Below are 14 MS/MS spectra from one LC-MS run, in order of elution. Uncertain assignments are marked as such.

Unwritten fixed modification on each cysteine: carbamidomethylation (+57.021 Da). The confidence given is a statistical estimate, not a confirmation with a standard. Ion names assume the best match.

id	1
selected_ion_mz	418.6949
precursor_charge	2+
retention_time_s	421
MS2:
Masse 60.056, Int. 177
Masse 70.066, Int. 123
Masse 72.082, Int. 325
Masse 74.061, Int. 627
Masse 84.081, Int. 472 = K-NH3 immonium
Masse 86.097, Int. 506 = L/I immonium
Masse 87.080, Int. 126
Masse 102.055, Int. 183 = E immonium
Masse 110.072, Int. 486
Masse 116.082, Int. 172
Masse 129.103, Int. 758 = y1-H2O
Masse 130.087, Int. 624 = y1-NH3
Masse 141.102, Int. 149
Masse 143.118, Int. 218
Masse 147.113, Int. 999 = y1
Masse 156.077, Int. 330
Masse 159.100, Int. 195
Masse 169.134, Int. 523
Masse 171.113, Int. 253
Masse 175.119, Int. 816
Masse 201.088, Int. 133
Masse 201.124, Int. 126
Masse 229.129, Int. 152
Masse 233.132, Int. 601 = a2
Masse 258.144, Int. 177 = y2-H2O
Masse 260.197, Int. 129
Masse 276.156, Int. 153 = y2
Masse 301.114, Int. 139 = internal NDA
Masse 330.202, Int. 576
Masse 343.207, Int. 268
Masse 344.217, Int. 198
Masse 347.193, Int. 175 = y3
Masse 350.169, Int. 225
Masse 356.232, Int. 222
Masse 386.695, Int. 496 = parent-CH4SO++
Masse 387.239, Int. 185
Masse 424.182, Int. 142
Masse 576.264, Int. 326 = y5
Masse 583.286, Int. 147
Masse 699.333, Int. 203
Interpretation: M(ox)INDAEK
Assignment confidence: strong
Calculated monoisotopic mass: 835.3746 Da | Precursor error: +0.8 ppm | Explained intensity: 44% | Protein match: Heat shock 70 kDa protein C (hsp-3, P27420)

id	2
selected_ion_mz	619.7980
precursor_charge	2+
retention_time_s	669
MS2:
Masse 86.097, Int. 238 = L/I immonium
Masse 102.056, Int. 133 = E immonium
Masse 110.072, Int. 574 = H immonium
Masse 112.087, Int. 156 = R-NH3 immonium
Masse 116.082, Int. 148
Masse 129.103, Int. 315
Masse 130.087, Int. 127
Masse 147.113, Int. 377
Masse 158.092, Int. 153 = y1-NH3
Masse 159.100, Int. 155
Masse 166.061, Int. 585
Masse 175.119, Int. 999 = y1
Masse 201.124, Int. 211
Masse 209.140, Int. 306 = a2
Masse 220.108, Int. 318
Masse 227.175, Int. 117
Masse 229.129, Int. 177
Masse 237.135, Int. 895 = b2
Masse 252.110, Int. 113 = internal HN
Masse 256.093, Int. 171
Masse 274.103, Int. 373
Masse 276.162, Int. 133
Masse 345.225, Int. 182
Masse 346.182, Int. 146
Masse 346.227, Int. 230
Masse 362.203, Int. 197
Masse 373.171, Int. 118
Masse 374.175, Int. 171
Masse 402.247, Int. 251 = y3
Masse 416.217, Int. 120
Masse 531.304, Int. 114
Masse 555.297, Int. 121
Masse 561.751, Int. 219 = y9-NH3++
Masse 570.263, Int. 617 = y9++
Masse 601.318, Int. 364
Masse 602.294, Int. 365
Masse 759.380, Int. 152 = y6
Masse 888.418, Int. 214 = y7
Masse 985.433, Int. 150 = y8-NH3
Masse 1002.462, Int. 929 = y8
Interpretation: VHNENQDLNR
Assignment confidence: very strong
Calculated monoisotopic mass: 1237.5800 Da | Precursor error: +1.2 ppm | Explained intensity: 53% | Protein match: MYOsin heavy chain structural genes (myo-5, Q21000)

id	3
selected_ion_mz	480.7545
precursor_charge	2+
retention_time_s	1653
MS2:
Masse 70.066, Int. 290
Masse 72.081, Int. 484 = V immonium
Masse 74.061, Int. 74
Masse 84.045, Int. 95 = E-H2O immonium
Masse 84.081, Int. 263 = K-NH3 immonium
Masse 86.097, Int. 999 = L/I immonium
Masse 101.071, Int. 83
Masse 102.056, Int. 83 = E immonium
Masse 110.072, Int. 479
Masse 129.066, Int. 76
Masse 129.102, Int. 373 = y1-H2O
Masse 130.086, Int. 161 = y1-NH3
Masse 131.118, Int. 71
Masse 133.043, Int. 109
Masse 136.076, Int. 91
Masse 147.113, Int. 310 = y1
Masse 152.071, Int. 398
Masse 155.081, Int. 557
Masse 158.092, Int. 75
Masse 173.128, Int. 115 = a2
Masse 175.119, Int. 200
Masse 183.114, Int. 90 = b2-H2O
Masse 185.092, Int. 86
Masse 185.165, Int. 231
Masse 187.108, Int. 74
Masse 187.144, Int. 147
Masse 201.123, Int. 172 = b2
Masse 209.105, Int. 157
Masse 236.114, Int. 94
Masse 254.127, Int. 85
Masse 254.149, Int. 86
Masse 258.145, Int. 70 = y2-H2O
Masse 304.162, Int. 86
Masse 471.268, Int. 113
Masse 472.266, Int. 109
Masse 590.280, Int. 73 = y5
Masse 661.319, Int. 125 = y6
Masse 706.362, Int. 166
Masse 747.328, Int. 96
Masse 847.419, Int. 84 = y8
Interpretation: ISVAAENEK
Assignment confidence: very strong
Calculated monoisotopic mass: 959.4924 Da | Precursor error: +2.2 ppm | Explained intensity: 46% | Protein match: NCAM (Neural cell adhesion molecule) homolog (ncam-1, Q8MQ86)

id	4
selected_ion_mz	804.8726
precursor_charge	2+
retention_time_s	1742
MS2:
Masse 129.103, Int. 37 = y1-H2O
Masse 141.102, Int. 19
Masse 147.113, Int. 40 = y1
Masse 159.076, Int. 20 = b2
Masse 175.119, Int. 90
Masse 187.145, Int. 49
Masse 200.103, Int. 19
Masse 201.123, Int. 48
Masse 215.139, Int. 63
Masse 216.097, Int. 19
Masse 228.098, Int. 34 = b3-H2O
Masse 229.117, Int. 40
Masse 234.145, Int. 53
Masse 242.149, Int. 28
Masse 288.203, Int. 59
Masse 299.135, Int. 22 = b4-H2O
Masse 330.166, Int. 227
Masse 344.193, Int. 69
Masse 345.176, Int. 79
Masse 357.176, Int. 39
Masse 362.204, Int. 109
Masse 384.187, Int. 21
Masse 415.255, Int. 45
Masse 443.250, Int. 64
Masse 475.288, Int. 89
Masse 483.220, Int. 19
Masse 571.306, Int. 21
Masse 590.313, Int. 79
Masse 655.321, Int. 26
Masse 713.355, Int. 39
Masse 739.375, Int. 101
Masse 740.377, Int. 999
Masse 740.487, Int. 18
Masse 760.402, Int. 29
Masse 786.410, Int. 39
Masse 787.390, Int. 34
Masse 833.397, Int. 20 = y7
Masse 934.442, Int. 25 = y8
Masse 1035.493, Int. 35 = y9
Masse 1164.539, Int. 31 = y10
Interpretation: ASSAQETTSEENNLK
Assignment confidence: strong
Calculated monoisotopic mass: 1607.7275 Da | Precursor error: +2.0 ppm | Explained intensity: 9% | Protein match: Ectopic P granules protein 2 (epg-2, Q95XR4)

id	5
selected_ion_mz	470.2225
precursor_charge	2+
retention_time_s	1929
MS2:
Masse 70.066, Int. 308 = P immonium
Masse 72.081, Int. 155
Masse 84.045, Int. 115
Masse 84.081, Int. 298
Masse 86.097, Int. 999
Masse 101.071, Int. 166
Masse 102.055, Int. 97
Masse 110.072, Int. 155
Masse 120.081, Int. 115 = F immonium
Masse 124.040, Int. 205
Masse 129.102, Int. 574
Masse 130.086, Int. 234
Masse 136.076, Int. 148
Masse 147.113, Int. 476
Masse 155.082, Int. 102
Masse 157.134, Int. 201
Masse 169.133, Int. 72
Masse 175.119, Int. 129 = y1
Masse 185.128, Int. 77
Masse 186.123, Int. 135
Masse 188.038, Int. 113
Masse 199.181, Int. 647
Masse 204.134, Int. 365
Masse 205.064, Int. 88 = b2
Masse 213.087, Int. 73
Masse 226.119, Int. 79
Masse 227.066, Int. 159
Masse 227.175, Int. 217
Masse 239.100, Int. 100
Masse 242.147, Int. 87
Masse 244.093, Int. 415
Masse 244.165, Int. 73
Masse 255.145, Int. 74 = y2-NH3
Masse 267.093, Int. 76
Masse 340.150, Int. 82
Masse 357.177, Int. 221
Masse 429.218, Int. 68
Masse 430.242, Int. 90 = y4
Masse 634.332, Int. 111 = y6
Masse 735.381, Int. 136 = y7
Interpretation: GM(ox)TGFGTPR
Assignment confidence: strong
Calculated monoisotopic mass: 938.4280 Da | Precursor error: +2.6 ppm | Explained intensity: 13%

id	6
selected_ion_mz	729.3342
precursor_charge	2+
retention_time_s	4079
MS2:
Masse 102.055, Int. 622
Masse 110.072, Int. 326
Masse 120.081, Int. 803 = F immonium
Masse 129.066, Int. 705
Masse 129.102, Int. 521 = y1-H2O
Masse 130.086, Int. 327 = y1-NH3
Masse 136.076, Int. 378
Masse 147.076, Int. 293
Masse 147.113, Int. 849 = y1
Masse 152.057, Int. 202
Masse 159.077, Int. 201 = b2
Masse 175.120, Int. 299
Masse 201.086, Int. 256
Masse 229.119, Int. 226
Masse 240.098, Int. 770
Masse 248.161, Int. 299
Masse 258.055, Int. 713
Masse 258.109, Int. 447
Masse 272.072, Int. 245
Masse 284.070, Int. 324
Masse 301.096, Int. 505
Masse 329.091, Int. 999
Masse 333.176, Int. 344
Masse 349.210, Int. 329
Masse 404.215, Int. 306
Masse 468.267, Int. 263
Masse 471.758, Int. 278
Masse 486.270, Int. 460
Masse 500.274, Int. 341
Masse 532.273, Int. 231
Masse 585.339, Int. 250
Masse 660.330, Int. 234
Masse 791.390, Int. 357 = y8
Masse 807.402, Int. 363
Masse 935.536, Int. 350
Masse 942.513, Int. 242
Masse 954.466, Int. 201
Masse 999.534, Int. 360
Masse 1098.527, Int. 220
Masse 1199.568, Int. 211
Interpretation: TGFM(ox)DVDGGSLQSK
Assignment confidence: weak

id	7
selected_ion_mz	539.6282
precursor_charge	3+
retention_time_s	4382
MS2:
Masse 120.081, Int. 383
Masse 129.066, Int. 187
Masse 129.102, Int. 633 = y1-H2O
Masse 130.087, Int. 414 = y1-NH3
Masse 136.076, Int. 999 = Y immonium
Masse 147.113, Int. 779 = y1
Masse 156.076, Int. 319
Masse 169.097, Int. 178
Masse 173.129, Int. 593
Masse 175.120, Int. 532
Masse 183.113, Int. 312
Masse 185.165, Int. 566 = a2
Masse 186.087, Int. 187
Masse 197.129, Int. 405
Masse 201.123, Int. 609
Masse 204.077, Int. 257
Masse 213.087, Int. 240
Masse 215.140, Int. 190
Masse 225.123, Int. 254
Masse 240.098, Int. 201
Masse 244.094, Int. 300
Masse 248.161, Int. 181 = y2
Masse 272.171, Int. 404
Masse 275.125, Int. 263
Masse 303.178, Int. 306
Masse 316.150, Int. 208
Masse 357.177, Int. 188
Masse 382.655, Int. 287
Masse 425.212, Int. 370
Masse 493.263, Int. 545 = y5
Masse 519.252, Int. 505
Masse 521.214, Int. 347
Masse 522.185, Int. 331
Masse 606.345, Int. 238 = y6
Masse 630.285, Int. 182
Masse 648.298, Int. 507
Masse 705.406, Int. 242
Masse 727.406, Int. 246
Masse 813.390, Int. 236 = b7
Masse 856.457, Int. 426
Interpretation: LVHYQDGVVISASTK
Assignment confidence: strong
Calculated monoisotopic mass: 1615.8570 Da | Precursor error: +3.6 ppm | Explained intensity: 32% | Protein match: Large ribosomal subunit protein uL18m (mrpl-18, P34378)
Looks chimeric with: IRNLTEELESEQR, 3+, precursor 539.61. Ions: y1 175.120, y2 303.178, y4 519.252, y5 648.298, b6 727.406, b7 856.457

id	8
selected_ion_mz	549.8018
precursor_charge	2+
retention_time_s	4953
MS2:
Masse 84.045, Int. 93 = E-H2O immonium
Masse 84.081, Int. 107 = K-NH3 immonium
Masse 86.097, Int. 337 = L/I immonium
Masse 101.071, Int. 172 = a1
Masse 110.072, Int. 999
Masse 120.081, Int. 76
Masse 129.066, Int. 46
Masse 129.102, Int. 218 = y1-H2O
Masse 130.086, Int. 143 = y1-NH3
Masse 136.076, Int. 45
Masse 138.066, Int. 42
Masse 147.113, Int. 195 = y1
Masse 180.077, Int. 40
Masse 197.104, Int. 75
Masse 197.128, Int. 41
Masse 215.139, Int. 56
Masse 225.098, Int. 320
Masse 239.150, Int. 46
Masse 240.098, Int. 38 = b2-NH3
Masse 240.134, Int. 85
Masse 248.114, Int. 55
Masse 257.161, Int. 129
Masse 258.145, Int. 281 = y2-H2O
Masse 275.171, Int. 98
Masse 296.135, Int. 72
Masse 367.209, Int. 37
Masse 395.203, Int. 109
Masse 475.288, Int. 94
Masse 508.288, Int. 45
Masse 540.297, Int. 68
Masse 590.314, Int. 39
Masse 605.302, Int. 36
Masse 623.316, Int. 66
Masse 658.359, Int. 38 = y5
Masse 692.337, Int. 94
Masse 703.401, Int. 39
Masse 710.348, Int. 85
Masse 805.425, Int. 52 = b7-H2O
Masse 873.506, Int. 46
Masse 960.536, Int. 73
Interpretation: QQLAPWVEK
Assignment confidence: moderate

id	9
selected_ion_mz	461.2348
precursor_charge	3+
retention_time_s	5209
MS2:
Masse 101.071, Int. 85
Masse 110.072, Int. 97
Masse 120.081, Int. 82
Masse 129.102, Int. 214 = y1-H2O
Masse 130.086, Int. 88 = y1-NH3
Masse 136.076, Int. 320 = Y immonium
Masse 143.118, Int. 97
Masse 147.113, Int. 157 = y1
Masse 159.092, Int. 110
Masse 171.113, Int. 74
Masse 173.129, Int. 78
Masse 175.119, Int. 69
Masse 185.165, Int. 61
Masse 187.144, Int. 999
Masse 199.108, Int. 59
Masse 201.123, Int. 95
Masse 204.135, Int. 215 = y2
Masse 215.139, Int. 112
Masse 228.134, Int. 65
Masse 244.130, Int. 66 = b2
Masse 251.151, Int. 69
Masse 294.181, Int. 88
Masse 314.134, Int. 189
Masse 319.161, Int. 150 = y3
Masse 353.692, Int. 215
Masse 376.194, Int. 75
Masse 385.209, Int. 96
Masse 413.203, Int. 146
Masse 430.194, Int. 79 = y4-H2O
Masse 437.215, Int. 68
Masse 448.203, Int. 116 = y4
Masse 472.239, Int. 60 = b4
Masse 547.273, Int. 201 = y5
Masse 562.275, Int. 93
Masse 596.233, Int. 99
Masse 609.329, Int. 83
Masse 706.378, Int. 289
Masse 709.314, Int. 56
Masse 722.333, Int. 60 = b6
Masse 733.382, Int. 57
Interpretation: KDDLYSIVEDGK
Assignment confidence: very strong
Calculated monoisotopic mass: 1380.6773 Da | Precursor error: +3.8 ppm | Explained intensity: 32% | Protein match: Domain of unknown function WSN domain-containing protein (CELE_M70.3, Q965J8)

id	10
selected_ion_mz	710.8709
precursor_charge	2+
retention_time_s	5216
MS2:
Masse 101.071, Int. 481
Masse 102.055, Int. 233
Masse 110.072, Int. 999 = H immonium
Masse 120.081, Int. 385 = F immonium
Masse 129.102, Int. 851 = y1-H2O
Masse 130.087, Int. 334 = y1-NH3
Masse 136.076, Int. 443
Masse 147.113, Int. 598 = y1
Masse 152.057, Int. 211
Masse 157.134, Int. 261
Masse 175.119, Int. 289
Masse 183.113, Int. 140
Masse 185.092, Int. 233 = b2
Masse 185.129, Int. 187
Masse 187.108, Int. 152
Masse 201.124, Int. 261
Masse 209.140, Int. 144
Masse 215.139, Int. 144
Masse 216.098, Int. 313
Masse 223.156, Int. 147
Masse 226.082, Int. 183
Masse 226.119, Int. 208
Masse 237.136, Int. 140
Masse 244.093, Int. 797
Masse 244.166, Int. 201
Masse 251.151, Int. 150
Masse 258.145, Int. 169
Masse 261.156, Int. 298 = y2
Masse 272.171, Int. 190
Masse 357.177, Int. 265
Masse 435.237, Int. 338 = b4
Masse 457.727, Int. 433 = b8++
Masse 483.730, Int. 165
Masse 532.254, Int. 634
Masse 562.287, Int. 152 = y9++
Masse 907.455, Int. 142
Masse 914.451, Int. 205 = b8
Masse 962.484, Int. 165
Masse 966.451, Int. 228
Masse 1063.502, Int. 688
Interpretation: (ac)-AAIHINHDVFNK
Assignment confidence: very strong
Calculated monoisotopic mass: 1419.7259 Da | Precursor error: +0.9 ppm | Explained intensity: 38% | Protein match: Probable replication factor A 73 kDa subunit (rpa-1, Q19537)

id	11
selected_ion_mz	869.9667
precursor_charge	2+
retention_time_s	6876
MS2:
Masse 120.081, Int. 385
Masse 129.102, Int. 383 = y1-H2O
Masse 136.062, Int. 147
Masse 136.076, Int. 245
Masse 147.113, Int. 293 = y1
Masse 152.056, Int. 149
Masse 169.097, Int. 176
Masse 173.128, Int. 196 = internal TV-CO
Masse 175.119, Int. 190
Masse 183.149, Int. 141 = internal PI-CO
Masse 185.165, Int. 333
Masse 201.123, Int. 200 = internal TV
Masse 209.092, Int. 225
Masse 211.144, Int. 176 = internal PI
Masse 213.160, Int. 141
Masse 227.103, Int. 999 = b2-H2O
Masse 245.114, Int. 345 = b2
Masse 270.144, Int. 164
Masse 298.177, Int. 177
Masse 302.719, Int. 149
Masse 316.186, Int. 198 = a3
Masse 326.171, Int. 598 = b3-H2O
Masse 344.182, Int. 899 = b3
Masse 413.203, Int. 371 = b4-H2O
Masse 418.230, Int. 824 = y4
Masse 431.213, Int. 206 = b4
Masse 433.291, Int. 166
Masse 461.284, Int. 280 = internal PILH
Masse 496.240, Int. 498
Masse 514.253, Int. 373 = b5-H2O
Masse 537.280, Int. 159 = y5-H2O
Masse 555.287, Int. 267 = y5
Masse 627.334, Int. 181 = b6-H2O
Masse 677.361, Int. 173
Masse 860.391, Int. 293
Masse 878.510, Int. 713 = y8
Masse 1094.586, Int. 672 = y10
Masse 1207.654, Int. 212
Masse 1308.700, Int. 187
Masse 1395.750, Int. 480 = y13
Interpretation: (ac)-TTVSTISEPILHPSSK
Assignment confidence: very strong
Calculated monoisotopic mass: 1737.9149 Da | Precursor error: +2.3 ppm | Explained intensity: 69% | Protein match: V-type proton ATPase 116 kDa subunit a 4 (vha-7, B2MZD0)

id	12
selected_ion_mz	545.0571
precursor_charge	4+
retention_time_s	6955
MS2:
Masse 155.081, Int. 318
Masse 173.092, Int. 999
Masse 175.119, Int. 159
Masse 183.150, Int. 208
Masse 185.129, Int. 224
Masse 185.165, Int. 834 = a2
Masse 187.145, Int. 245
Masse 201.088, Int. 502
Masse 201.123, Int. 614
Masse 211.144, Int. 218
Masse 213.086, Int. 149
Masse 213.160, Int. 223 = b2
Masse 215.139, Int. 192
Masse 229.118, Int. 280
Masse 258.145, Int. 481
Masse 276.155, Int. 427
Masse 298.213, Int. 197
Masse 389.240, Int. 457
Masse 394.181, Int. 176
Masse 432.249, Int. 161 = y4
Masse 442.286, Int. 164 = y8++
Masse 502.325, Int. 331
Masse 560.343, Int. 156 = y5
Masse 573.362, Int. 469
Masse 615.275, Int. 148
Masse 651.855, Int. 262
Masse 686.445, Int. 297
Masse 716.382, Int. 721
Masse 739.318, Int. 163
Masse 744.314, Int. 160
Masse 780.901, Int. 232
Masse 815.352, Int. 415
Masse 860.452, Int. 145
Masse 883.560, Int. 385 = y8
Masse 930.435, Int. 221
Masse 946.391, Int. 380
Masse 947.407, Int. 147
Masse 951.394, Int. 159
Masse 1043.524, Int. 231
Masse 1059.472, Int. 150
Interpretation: LVETLCAEHQIPLIKVADK
Assignment confidence: weak
Looks chimeric with: AEEEREAMLALLEK, 3+, precursor 544.62. Ions: b2 201.088, y2 276.155, y3 389.240, y4 502.325, y5 573.362, b5 615.275, y6 686.445, b6 744.314, b7 815.352, b8 946.391

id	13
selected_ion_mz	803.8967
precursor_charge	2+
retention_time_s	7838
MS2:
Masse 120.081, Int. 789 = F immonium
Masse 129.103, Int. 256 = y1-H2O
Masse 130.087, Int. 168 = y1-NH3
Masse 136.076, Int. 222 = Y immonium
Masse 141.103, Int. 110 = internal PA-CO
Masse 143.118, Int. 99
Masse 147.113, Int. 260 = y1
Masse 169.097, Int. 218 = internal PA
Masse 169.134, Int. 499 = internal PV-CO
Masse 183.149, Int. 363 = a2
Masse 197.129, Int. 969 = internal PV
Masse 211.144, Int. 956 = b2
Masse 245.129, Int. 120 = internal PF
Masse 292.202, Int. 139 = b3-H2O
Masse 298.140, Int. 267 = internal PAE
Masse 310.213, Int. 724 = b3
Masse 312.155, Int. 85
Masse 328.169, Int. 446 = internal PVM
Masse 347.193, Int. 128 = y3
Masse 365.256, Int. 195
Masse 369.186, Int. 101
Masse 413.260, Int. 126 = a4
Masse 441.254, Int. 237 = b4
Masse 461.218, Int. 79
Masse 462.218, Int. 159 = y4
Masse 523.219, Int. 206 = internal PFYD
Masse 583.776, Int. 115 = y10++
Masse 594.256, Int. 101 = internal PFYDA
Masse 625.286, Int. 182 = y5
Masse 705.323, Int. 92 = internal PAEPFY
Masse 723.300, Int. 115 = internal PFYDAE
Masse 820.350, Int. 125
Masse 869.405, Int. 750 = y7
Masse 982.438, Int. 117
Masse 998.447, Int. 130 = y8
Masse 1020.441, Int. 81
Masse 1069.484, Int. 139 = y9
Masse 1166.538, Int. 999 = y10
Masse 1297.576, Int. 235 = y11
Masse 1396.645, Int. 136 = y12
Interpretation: LPVMPAEPFYDAEK
Assignment confidence: very strong
Calculated monoisotopic mass: 1605.7749 Da | Precursor error: +2.5 ppm | Explained intensity: 92% | Protein match: Large ribosomal subunit protein uL16m (mrpl-16, Q22140)

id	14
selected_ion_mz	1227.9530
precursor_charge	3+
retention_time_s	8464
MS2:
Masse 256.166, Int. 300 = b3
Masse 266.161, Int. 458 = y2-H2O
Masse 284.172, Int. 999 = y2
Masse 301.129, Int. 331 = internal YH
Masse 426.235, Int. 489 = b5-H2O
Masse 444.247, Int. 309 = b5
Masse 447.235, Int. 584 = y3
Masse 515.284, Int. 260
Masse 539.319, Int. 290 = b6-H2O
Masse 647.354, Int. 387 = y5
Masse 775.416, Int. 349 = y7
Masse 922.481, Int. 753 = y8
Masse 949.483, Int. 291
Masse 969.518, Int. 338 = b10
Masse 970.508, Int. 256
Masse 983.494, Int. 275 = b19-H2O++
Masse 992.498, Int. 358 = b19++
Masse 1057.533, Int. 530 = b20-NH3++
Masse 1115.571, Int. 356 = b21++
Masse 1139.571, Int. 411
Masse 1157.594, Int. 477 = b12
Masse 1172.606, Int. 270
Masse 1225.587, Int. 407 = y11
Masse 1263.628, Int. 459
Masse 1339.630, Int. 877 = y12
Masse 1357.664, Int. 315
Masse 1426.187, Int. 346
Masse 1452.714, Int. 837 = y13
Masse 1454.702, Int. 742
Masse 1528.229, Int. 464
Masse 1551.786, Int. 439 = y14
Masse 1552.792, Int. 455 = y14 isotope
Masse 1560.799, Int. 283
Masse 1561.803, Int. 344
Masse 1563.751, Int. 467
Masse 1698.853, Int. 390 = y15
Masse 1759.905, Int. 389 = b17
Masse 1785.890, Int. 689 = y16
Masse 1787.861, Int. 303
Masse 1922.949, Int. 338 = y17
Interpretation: LAATSLAFGHSTPQYTLHSFVINSTDFGASLYHK
Assignment confidence: strong
Calculated monoisotopic mass: 3680.8263 Da | Precursor error: +2.9 ppm | Explained intensity: 70% | Protein match: Probable voltage-dependent anion-selective channel (vdac-1, Q21752)

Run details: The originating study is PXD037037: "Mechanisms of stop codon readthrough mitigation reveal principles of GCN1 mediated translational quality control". The study's record names Caenorhabditis elegans and Homo sapiens. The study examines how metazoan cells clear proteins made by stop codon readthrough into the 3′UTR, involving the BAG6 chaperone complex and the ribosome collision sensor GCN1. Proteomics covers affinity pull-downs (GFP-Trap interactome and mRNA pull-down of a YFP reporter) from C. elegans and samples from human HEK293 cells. Proteins were subjected to digestion with trypsin. Recorded with HCD fragmentation (instrument: Q Exactive HF).